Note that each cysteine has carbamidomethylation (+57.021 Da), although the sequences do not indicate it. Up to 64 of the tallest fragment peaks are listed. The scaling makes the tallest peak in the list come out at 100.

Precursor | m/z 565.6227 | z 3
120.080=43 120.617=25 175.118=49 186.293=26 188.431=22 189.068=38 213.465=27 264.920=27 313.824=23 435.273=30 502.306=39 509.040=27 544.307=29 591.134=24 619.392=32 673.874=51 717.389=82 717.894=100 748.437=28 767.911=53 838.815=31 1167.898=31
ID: CTSDLDRVEALIFR
P(correct): 0.99
Other possibilities: none close
Modified residues: only the fixed ones
Elemental formula: C72H119N21O24S
Calculated monoisotopic mass: 1693.8458 Da
Mass error: +0.3 ppm
Bonds covered: 8 of 13
Protein: Angiotensinogen (Agt, P11859)
Location: 340-353
Species: Mus musculus
Measured neutral mass: 1693.846 Da
Cleavage: one end was not made by the enzyme
Residues the ladder does not order: D4-D6, R7-V8, A10-L11, I12-F13
Annotation: immonium F at 120.080 | y1 at 175.118 | y3 at 435.273 | y8^2 at 502.306 | y5 at 619.392 | y11^2 at 673.874 | y12^2 at 717.389 | y12^2 13C at 717.894 | y6 at 748.437 | y13^2 at 767.911

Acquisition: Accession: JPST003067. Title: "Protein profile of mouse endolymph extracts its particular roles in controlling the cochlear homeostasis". The specimen is from Mus musculus. Inner ear fluid proteins separated by in-gel digestion, then LC-MS/MS on a Q Exactive. The protease here was trypsin. For these measurements the instrument was Q Exactive.